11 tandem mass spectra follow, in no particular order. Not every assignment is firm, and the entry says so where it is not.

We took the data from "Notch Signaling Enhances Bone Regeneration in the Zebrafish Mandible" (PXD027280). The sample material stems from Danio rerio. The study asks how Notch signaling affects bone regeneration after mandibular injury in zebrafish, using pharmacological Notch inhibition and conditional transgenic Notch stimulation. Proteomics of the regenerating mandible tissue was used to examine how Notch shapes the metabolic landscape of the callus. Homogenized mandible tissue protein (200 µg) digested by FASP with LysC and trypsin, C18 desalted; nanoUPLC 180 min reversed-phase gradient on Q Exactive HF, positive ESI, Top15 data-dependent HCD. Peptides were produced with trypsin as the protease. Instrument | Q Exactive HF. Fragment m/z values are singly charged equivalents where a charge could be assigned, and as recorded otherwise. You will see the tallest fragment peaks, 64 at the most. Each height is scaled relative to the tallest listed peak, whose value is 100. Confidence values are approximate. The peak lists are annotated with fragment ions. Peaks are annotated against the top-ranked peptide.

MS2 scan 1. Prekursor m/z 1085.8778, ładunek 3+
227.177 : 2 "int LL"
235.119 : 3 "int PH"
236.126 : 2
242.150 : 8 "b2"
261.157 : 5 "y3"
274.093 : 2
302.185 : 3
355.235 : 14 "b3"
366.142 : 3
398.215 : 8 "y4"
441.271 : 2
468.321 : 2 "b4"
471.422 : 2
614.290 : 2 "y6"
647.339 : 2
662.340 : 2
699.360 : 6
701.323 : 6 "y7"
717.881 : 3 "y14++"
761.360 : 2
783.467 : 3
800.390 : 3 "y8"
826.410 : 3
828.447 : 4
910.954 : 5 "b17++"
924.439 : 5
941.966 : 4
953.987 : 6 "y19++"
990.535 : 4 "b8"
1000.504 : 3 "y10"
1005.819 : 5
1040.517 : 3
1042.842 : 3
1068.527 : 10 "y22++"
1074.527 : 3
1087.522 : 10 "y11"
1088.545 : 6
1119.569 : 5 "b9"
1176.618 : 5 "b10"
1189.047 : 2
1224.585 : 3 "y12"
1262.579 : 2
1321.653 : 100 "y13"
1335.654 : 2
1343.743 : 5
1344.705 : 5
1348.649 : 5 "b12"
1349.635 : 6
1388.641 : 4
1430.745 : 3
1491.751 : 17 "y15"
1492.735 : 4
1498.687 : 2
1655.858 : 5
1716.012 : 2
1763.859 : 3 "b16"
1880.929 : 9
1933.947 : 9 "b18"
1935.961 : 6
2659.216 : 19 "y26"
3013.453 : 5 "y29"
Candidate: IQLLQHEQEGGDSSQIGLPHSSLVSSEHGGK at M+1
How sure: confident, 99%
Theoretical neutral mass: 3253.5963 Da | Bonds covered: 19 of 30 | Precursor neutral mass: 3254.612 Da (M+1 peak)

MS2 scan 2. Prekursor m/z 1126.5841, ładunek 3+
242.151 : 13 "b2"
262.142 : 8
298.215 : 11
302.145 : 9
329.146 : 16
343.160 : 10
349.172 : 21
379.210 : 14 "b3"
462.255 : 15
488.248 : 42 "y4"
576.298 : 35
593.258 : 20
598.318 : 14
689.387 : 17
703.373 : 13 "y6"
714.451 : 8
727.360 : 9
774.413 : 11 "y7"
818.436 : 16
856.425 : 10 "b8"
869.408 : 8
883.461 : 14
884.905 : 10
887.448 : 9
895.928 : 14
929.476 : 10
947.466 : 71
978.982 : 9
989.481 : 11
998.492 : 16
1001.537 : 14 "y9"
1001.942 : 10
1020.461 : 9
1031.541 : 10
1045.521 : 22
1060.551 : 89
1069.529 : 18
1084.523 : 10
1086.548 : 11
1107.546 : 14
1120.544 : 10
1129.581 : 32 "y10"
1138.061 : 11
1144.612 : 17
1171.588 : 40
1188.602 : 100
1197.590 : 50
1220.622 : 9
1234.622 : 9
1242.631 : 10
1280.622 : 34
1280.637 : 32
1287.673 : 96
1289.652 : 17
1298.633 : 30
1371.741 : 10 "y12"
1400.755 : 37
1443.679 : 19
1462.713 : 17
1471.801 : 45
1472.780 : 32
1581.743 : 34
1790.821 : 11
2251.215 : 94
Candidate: LQHAGYSVFVVGVADVDFVELQNIASKPSER at M+3
How sure: probable, 90%
Theoretical neutral mass: 3373.7307 Da | Bonds covered: 9 of 30 | Precursor neutral mass: 3376.730 Da (M+3 peak)

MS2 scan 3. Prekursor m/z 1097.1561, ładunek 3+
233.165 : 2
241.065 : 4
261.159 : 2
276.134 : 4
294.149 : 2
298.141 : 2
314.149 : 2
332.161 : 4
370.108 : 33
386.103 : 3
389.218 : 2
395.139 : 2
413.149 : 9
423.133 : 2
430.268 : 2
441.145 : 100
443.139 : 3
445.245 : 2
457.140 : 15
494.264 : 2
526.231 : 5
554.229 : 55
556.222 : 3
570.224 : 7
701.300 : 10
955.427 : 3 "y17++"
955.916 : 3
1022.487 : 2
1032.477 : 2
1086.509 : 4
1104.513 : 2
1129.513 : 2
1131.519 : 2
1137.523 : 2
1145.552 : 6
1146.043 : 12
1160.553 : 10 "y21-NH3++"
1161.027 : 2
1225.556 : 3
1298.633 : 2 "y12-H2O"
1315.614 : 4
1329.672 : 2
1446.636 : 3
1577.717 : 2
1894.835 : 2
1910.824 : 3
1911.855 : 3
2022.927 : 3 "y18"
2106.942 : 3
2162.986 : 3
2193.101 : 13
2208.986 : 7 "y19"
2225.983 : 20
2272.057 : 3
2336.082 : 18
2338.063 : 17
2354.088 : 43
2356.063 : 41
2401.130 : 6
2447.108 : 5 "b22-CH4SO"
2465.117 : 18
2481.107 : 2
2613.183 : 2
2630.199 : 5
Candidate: AEVEEMDFAGWLC[+57.0215]KTM[+15.9949]GLNQPSTPTQTTE at M+2
How sure: unlikely, 30%
Also possible: HGFNC[+57.0215]SHLELDDRYTSQYGDFDLDTRK - unlikely, 10%; AEVEEM[+15.9949]DFAGWLC[+57.0215]KTMGLNQPSTPTQTTE at M+2 - unlikely, 10%; AEVEEMDFAGWLC[+57.0215]KTM[+15.9949]GLN[+0.9840]QPSTPTQTTE at M+1 - unlikely, 10%; anything else - possible, 40%
Precursor neutral mass: 3288.446 Da (M+2 peak)

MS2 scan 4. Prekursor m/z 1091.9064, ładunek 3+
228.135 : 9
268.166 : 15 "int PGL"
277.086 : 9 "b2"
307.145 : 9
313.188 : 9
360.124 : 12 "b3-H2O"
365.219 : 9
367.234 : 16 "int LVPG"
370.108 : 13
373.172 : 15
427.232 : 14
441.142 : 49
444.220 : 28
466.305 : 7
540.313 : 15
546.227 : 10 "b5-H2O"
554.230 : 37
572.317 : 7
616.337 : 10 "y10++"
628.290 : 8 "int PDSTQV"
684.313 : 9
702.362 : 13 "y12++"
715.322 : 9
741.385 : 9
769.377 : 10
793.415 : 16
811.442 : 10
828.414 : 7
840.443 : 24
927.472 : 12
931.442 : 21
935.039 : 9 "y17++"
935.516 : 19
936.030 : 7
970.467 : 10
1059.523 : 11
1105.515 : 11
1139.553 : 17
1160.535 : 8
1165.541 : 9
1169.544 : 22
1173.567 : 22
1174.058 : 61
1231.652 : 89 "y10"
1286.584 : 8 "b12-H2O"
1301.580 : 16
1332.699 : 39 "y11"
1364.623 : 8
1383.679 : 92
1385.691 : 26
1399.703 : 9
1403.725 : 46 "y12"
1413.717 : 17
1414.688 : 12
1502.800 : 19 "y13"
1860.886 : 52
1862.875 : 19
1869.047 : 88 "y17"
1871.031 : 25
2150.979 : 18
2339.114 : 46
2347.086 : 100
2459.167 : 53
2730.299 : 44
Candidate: EM[+15.9949]TVSPDSTQVLVPGLVVATPYNVHVYALR at M+2
How sure: possible, 60%
Also possible: anything else - possible, 40%
Precursor neutral mass: 3272.697 Da (M+2 peak)

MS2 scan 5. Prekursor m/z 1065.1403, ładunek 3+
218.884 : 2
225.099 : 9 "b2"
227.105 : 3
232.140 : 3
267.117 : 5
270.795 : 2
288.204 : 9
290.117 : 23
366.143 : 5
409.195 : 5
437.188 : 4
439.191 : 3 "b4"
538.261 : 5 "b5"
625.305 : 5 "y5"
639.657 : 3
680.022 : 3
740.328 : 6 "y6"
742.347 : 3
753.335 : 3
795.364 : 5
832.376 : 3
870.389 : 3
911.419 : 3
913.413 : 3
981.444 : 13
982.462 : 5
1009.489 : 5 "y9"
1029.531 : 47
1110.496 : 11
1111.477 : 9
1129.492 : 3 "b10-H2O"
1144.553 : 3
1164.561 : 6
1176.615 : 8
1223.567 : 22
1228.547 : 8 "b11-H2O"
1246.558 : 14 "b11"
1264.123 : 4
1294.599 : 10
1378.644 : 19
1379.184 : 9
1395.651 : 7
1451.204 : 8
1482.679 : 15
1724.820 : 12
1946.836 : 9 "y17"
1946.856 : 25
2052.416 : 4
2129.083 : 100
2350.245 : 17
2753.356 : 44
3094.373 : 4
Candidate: HSVDVTNC[+57.0215]FSVPHNESEDEVAVDMEFAK at M+1
How sure: probable, 90%
Theoretical neutral mass: 3191.3812 Da | Bonds covered: 7 of 27 | Precursor neutral mass: 3192.399 Da (M+1 peak)

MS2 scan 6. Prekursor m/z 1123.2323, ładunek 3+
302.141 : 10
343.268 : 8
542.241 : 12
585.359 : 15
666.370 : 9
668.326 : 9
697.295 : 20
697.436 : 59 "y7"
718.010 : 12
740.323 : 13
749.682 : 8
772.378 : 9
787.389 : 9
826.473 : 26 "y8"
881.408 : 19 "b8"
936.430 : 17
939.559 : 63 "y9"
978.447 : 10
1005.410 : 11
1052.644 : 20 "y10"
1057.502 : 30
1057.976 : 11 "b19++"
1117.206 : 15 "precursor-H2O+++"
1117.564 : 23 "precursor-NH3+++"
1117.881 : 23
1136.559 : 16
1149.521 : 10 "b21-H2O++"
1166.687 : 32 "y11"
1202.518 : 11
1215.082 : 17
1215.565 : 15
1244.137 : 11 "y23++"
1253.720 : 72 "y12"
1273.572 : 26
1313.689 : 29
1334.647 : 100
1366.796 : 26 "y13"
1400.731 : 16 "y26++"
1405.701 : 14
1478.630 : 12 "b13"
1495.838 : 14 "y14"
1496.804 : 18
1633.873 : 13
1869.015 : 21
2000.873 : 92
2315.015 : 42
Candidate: DDISHEALHEQ[+0.9840]MAASVHEISNLIEPVAIAAR
How sure: likely, 70%
Also possible: DDISHEALHEQMAASVHEISNLIEPVAIAAR at M+1 - unlikely, 20%
Deamidation and a 13C precursor both add about 1 Da.
Precursor neutral mass: 3366.675 Da

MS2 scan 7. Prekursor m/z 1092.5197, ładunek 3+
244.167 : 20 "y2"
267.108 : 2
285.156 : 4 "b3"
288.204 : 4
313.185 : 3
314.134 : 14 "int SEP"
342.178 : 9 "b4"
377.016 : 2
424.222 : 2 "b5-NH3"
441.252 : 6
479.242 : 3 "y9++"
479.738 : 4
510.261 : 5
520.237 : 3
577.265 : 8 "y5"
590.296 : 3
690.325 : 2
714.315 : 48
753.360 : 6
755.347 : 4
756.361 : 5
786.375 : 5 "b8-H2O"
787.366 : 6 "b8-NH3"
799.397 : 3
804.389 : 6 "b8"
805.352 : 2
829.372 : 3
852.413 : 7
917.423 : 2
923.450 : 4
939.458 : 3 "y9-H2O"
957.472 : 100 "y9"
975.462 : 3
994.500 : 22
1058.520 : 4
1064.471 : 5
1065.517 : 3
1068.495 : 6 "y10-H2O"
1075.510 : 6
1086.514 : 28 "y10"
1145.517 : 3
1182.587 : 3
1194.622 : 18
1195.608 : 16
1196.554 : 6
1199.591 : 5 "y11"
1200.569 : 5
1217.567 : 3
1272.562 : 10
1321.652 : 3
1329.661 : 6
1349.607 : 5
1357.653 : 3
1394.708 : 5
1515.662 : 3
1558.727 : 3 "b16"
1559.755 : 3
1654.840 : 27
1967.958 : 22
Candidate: NAVGVFSEPSDSTGPITATDEIEPPSVSMDPK at M+1
How sure: probable, 90%
Theoretical neutral mass: 3273.5235 Da | Bonds covered: 9 of 31 | Precursor neutral mass: 3274.537 Da (M+1 peak)

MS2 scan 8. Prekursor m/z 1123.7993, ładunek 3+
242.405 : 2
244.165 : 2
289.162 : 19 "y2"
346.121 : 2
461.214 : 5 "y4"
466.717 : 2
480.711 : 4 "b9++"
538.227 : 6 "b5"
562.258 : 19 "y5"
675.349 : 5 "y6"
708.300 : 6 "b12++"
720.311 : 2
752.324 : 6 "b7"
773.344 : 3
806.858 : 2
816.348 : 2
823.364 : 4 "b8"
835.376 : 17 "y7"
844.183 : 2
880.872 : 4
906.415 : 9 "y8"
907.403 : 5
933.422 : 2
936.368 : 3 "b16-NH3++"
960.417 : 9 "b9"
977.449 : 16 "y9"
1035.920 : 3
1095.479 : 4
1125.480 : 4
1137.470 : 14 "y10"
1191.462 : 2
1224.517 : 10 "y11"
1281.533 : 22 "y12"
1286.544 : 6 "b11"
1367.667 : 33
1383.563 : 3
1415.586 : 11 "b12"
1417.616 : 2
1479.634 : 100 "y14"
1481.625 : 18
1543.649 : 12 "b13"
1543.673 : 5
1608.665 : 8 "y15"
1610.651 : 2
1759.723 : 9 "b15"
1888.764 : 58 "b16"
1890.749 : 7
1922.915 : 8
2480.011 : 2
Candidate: AEEAHVDAHYYEQSEEPTGSC[+57.0215]AAC[+57.0215]ITGDNR at M+2
How sure: confident, 99%
Theoretical neutral mass: 3366.3790 Da | Bonds covered: 19 of 29 | Precursor neutral mass: 3368.376 Da (M+2 peak)

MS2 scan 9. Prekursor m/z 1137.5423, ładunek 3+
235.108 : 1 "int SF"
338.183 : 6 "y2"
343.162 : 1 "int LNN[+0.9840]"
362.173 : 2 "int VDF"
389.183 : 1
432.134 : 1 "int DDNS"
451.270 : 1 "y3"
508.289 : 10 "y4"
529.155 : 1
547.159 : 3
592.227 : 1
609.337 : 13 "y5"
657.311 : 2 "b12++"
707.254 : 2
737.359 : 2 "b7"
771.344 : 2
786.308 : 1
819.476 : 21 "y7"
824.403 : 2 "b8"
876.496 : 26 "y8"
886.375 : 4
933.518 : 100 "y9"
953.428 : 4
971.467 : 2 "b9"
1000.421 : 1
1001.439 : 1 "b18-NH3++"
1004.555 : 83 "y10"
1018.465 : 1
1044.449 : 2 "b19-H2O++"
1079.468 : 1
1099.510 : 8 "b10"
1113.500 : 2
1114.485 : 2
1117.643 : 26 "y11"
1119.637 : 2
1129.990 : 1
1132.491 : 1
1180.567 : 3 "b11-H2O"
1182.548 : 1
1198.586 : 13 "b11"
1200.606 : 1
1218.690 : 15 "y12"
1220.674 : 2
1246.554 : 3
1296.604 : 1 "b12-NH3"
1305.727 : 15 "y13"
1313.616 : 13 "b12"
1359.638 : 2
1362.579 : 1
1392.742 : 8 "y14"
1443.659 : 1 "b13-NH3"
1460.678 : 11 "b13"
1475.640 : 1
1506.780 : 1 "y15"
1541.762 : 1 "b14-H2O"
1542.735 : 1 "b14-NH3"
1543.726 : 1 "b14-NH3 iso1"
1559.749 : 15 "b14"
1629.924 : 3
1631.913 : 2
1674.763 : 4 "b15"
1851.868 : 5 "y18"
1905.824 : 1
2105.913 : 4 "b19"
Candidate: SILNN[+0.9840]GHSFQVDFVDDDNSSTLAGGPITGIYR
How sure: likely, 75%
Also possible: SILN[+0.9840]NGHSFQVDFVDDDNSSTLAGGPITGIYR - unlikely, 10%
Too few site-determining ions to place the modification firmly.
Precursor neutral mass: 3409.605 Da

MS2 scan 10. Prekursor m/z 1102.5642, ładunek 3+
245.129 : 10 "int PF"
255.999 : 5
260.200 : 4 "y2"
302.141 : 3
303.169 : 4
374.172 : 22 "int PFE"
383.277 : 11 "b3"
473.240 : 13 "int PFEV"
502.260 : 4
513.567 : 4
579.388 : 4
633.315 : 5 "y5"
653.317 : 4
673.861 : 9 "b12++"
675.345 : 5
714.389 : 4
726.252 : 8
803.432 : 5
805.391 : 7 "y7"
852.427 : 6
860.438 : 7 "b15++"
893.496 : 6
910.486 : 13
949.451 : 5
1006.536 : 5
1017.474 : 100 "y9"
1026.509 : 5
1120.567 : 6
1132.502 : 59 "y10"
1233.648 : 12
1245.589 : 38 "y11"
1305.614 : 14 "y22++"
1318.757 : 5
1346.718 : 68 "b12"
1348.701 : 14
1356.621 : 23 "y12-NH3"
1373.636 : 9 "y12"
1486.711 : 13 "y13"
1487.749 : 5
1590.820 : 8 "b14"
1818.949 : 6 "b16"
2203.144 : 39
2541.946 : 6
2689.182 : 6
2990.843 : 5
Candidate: LLRPGASYFNLNPFEVLQIDPDATDEELK at M+1
How sure: probable, 90%
Theoretical neutral mass: 3303.6663 Da | Bonds covered: 13 of 28 | Precursor neutral mass: 3304.671 Da (M+1 peak)

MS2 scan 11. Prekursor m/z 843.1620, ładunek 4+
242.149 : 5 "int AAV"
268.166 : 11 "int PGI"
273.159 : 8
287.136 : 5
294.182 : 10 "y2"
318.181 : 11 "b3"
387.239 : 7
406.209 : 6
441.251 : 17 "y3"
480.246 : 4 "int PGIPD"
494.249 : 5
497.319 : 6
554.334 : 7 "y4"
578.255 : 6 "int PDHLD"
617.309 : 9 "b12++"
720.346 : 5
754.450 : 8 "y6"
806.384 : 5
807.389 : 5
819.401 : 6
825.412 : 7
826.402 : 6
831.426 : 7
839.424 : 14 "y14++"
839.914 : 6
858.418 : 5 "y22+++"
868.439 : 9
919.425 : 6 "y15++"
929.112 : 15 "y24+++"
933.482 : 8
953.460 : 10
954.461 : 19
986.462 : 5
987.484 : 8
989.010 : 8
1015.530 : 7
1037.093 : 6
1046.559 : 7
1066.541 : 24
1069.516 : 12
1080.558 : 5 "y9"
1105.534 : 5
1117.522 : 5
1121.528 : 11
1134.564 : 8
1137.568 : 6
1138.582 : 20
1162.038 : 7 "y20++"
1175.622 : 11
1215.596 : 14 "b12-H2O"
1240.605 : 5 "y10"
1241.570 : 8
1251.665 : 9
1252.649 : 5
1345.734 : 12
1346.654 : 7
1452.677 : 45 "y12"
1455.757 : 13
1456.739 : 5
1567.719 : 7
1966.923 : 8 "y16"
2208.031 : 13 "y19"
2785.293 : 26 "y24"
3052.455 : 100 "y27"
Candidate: AVFPGIPDHLDAAVEC[+57.0215]PKPDC[+57.0215]PNDTVIFFK
How sure: confident, 99%
Theoretical neutral mass: 3368.6210 Da | Bonds covered: 16 of 29 | Precursor neutral mass: 3368.619 Da